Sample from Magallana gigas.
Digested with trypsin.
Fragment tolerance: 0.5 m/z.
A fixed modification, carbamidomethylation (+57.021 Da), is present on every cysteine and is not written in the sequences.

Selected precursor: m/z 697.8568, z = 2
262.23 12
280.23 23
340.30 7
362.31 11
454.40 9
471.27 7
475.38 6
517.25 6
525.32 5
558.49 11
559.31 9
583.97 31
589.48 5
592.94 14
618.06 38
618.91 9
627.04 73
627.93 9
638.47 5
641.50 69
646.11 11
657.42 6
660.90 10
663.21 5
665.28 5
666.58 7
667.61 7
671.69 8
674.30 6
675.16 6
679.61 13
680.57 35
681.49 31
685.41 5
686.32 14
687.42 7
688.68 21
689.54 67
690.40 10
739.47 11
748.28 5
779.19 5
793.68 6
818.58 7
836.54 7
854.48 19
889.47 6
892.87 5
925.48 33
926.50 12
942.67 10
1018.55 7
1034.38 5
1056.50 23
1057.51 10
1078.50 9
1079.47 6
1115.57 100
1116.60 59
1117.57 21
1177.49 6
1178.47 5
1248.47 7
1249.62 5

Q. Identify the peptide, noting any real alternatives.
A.
- AAHPEWSVAEVAK 99%

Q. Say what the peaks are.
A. 517.25 = y5, 889.47 = y8 +WSV, 1018.55 = y9 +E, 1115.57 = y10 +P, 558.49 = y10^2, 627.04 = y11^2 +H, 280.23 = b3 +AAH, 779.19 = b7, 1078.50 = b10 +VAE, 1177.49 = b11 +V, 1248.47 = b12 +A, 685.41 = y7-18, 686.32 = y7-17, 618.06 = y11-18^2, 262.23 = b3-18, 674.30 = b6-18, 688.68 = precursor-18^2, 687.42 = y7-17 isotope, 1079.47 = b10 isotope, 1116.60 = y10 isotope, 1178.47 = b11 isotope, 1249.62 = b12 isotope

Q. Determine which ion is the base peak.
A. m/z 1115.57: y10, the last 10 residues (PEWSVAEVAK), charge 1+.

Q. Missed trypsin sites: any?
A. No missed cleavages.

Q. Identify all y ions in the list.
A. y5, y8, y9, y10 and y11.

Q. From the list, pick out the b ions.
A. b3, b7, b10, b11 and b12.